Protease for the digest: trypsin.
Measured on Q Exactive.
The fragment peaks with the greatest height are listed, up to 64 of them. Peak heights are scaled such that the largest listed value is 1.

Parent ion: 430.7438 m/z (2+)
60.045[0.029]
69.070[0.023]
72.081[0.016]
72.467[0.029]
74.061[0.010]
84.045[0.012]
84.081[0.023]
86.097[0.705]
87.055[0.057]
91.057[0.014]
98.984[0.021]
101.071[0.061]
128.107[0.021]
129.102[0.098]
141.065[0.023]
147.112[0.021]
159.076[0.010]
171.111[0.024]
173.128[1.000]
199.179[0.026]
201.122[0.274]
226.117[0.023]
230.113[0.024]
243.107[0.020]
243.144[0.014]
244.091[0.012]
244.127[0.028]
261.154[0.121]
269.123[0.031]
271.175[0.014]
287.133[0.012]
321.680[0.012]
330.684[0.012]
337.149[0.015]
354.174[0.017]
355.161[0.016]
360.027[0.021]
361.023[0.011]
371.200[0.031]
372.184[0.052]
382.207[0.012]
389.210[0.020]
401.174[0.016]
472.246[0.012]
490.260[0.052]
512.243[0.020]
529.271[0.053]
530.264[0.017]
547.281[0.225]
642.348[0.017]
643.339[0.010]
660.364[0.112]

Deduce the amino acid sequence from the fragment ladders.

The precursor at m/z 430.7438 with charge 2+ has a neutral mass of 859.473 Da.

The y-ion series, read from the C-terminus, with a start of 19.018 (water plus a proton):
y1 147.112: +128.094 = K
y2 261.154: +114.042 = N
y3 389.210: +128.056 = Q
y4 490.260: +101.050 = T
y5 547.281: +57.021 = G
y6 660.364: +113.083 = L/I
From the last y ion to the whole peptide (MH+): 200.12 = a gap that fits L/I + S, or T + V (order open)

Combined: <200.12>LGTQNK. These steps give only the mass of each gap. I and L are not distinguished.

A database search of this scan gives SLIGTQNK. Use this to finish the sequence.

SL weighs 200.116, for the gap of 200.12.
Its calculated mass is 859.476 Da, and the precursor gives 859.473.

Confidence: very high
Peak assignments: 147.112 [y1], 261.154 [y2], 389.210 [y3], 490.260 [y4], 547.281 [y5], 660.364 [y6], 330.684 [y6^2+], 201.122 [b2], 129.102 [y1-H2O], 243.144 [y2-H2O], 244.127 [y2-NH3], 371.200 [y3-H2O], 372.184 [y3-NH3], 472.246 [y4-H2O], 529.271 [y5-H2O], 642.348 [y6-H2O], 643.339 [y6-NH3], 321.680 [y6-H2O^2+], 60.045 [a1], 173.128 [a2], 141.065 [int. GT-H2O], 159.076 [int. GT], 171.111 [int. IG], 230.113 [int. TQ], 243.107 [int. QN], 269.123 [int. GTQ-H2O], 287.133 [int. GTQ], 401.174 [int. GTQN], 74.061 [immonium T], 84.045 [immonium Q-NH3], 84.081 [immonium K-NH3], 86.097 [immonium L/I], 87.055 [immonium N], 101.071 [immonium Q]